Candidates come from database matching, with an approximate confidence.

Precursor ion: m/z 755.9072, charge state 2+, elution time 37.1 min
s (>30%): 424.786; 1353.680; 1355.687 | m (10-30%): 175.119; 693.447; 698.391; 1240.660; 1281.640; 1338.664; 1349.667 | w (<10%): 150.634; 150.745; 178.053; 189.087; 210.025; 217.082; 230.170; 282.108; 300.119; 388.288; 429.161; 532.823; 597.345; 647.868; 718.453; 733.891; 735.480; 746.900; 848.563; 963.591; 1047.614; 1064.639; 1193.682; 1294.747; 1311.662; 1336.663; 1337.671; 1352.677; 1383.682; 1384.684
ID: DTTETDLK(+304.21)QR
Assignment confidence: 99%
Theoretical neutral mass: 1509.7959 Da
Mass error: +2.6 ppm
Bond coverage: 8 of 9
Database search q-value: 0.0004
Protein: von Willebrand factor A domain-containing protein 8 (Vwa8, Q8CC88)
Position in protein: 138-147
Protein's organism: Mus musculus
Observed mass: 1509.800 Da
Order taken from the database: K8-Q9
Peak labels: 698.39 (y9++) | 175.12 (y1) | 746.90 (prec-H2O++) | 1064.64 (y6) | 647.87 (y8++) | 532.82 (y6++) | 300.12 (b3-H2O) | 1193.68 (y7) | 189.09 (a2) | 718.45 (y3-NH3) | 848.56 (y4) | 963.59 (y5) | 429.16 (b4-H2O) | 217.08 (b2) | 735.48 (y3) | 1047.61 (y6-NH3) | 597.35 (y7++)

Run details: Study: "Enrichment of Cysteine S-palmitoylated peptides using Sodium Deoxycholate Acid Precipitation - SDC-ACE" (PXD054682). The study's record names Acyrthosiphon pisum and Mus musculus. Experimental condition: material: tissue membrane protein fraction (pooled TMT mix of six tissues); tmt channels: kidney, heart, brain, liver, brown adipose tissue, white adipose tissue (2 replicates each), tissue mixture; extract: SDC-ACE enriched de-palmitoylated peptides; method: TMTpro labelling, high pH RP fractionation, Orbitrap Exploris 480, HCD; fraction: high pH fraction 05. Cleaved with trypsin. The data were collected using HCD fragmentation.